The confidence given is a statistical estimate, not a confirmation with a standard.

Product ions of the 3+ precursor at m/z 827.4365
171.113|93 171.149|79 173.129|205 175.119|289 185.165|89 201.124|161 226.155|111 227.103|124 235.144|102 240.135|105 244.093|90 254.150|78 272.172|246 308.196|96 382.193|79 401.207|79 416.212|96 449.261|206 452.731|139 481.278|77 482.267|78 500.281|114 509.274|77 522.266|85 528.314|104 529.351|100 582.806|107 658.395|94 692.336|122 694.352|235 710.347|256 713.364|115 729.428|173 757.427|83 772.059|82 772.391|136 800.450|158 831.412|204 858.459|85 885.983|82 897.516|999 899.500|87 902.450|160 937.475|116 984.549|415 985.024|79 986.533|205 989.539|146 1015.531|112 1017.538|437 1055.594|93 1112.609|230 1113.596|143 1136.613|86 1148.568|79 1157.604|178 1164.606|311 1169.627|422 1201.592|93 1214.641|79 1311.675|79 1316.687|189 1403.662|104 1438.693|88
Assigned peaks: 175.119 = y1 | 529.351 = y5 | 658.395 = y6 | 729.428 = y7 | 897.516 = y9 | 449.261 = y9^2+ | 984.549 = y10 | 1055.594 = y11 | 1112.609 = y12 | 1169.627 = y13 | 1316.687 = y14 | 885.983 = y18^2+ | 985.024 = y20^2+ | 710.347 = b6 | 452.731 = b8^2+ | 1017.538 = b9 | 509.274 = b9^2+ | 1164.606 = b10 | 582.806 = b10^2+ | 1311.675 = b11 | 713.364 = b13^2+ | 692.336 = b6-H2O | 989.539 = a9 | 1136.613 = a10 | 171.113 = internal-VA | 227.103 = internal-PE | 240.135 = internal-PAA | 308.196 = internal-PPI
Interpretation: ERPEPTPPIFFGGASPAAELVAAR (secure, 99%)
Calculated mass: 2479.2860 Da
Matched intensity: 57%
Cleavages seen: 14 of 23
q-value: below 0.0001
Taxon: Frankia alni
Observed mass: 2479.288 Da
Stretches of unproven order: E1-E4, P5-T6, P16-A17, L20-A23

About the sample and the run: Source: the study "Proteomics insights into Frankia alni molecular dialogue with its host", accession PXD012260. The material is from Frankia alni ACN14a. Experimental condition: strain: ACN14a. Peptides were generated by digestion with trypsin. Acquisition instrument: Q Exactive.